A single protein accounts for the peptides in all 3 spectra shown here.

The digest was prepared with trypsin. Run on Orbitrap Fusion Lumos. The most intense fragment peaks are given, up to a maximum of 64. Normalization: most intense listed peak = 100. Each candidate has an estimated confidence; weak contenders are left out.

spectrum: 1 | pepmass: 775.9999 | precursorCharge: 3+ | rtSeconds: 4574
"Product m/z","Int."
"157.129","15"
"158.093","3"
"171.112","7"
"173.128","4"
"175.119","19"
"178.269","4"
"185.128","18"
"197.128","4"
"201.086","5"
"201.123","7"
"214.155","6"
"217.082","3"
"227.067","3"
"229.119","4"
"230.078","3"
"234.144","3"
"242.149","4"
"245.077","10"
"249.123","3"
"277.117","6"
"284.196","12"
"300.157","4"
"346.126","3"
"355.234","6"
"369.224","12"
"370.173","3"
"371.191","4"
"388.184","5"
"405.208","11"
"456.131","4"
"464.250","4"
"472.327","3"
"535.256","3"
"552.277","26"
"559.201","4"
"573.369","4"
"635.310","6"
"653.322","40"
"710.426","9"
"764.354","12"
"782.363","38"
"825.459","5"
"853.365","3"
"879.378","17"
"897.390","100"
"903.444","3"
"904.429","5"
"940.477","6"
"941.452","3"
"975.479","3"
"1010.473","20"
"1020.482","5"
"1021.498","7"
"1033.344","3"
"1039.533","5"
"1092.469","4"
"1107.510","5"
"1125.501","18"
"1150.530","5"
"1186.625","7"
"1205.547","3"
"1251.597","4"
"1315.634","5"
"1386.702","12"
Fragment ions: 897.390 y7, 653.322 y5, 782.363 y6, 552.277 y4, 1010.473 y8, 175.119 y1, 185.128 b2, 1125.501 y9, 879.378 y7-H2O, 764.354 y6-H2O, 284.196 b3, 405.208 y3, 245.077 internal DE, 201.123 internal DI-CO, 171.112 internal VA, 635.310 y5-H2O, 355.234 b4, 201.086 internal AE, 388.184 y3-NH3, 229.119 internal DI, 300.157 internal VAE, 158.093 y1-NH3, 249.123 internal TF, 346.126 internal DET, 535.256 y4-NH3, 227.067 internal DE-H2O, 230.078 internal ND, 217.082 internal DE-CO
Suggested sequence: AIVAEENDDDEDIDETFTER
Match confidence: 99%

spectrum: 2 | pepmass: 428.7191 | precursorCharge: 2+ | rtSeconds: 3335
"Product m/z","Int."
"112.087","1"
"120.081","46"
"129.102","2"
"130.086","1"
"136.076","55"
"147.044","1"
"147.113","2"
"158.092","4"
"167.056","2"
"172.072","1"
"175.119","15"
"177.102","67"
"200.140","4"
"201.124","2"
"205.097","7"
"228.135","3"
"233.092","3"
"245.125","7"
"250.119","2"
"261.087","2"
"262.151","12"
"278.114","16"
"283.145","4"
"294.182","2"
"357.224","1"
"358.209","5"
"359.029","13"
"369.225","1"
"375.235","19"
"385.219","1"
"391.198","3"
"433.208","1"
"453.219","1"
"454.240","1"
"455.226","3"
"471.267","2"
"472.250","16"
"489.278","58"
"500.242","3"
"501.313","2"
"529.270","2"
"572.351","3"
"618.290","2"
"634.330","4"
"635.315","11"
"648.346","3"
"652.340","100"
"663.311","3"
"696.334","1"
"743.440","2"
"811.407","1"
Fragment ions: 652.340 y5, 177.102 a2, 489.278 y4, 136.076 imm Y, 120.081 imm F, 375.235 y3, 472.250 y4-NH3, 278.114 internal YN, 175.119 y1, 262.151 y2, 635.315 y5-NH3, 245.125 y2-NH3, 205.097 b2, 358.209 y3-NH3, 200.140 internal NL-CO, 158.092 y1-NH3, 634.330 y5-H2O, 228.135 internal NL, 391.198 internal YNL, 471.267 y4-H2O, 201.124 internal LS, 250.119 internal YN-CO, 112.087 imm R-NH3, 357.224 y3-H2O
Suggested sequence: GFYNLSR
Match confidence: 99%

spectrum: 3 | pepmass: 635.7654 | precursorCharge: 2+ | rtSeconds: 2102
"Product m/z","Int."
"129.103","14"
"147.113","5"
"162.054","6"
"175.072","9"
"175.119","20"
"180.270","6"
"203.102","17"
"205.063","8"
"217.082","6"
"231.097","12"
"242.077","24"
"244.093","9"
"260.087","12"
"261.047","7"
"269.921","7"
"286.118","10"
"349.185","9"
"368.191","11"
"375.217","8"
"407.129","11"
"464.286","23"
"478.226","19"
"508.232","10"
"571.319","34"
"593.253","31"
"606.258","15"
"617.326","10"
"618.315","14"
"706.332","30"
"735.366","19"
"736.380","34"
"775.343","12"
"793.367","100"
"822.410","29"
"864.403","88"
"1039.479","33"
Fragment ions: 793.367 y7, 864.403 y8, 593.253 y5, 706.332 y6, 242.077 b3-H2O, 175.119 y1, 478.226 y4, 260.087 b3, 407.129 b4, 175.072 a2, 349.185 y3, 205.063 internal GM(ox), 217.082 internal ES
Suggested sequence: DSGM(ox)ASLDESSR
Match confidence: 99%

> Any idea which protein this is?
Mitochondrial import receptor subunit TOM22 homolog (g.9439, A0A1B6F4I6, Cuerna arida).

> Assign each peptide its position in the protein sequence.
DSGMASLDESSR (7-18), AIVAEENDDDEDIDETFTER (27-46), GFYNLSR (75-81).

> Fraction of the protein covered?
Coverage by residue: 39 of 139 (28%).